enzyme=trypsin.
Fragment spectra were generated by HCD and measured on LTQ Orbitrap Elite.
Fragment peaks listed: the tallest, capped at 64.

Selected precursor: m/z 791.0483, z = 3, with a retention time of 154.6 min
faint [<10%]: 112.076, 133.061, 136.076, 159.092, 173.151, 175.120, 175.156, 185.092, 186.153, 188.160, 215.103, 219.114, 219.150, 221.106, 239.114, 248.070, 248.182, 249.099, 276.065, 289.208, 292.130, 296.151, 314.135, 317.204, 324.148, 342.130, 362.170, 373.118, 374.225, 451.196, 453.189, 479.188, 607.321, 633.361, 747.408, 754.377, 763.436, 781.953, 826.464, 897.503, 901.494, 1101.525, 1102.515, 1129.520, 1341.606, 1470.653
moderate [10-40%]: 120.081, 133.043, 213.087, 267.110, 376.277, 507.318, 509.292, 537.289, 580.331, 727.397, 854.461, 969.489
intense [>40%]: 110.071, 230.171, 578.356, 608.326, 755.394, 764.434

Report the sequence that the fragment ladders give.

With m/z 791.0483 and charge 3+, the precursor has a neutral mass of 2370.123 Da.

y ions in order from the C-terminus, measured from water plus a proton (19.018):
y1 376.277: +357.259 = K(+229.16)
y2 507.318: +131.041 = M
y3 578.356: +71.038 = A
y4 764.434: +186.078 = W
y5 901.494: +137.060 = H
Gap from the last y ion to MH+: 1469.64 = a gap of unknown composition

b ladder, read from the N-terminal end, beginning with a proton (1.007):
b1 317.204: +316.197 = S with the terminal +229.16
b2 374.225: +57.021 = G
b3 537.289: +163.064 = Y
b4 608.326: +71.037 = A
b5 755.394: +147.068 = F
b6 854.461: +99.067 = V
b7 969.489: +115.028 = D
b8 1129.520: +160.031 = C(+57.02)
b10 1341.606: +212.086 = maybe D + P; order not shown
b11 1470.653: +129.047 = E

These singly charged ions give only part of the sequence: (tmt)-SGYAFVDC(cam)[gap 212.086]EHWAMK(tmt).

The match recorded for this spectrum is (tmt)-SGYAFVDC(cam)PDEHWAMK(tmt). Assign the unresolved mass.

The gap of 212.086 is PD, calculated 212.080.
The peptide's calculated mass is 2370.118 Da.

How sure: firm
Peak labels:
  110.071 H immonium
  120.081 F immonium
  133.043 C(cam) immonium
  136.076 Y immonium
  159.092 W immonium
  185.092 int(PD-CO)
  213.087 int(PD)
  215.103 int(VD)
  219.114 int(AF)
  230.171 intact tag
  239.114 int(EH-CO)
  248.070 int(DC(cam)-CO)
  249.099 int(EH-H2O)
  267.110 int(EH)
  276.065 int(DC(cam))
  289.208 a1
  292.130 int(GYA)
  296.151 int(HW-CO)
  317.204 b1
  324.148 int(HW)
  342.130 int(PDE)
  362.170 int(FVD)
  373.118 int(DC(cam)P)
  374.225 b2
  376.277 y1
  453.189 int(EHW)
  479.188 int(PDEH)
  507.318 y2
  509.292 a3
  537.289 b3
  578.356 y3
  580.331 a4
  608.326 b4
  727.397 a5
  747.408 y4-NH3
  755.394 b5
  764.434 y4
  826.464 a6
  854.461 b6
  901.494 y5
  969.489 b7
  1101.525 a8
  1129.520 b8
  1341.606 b10
  1470.653 b11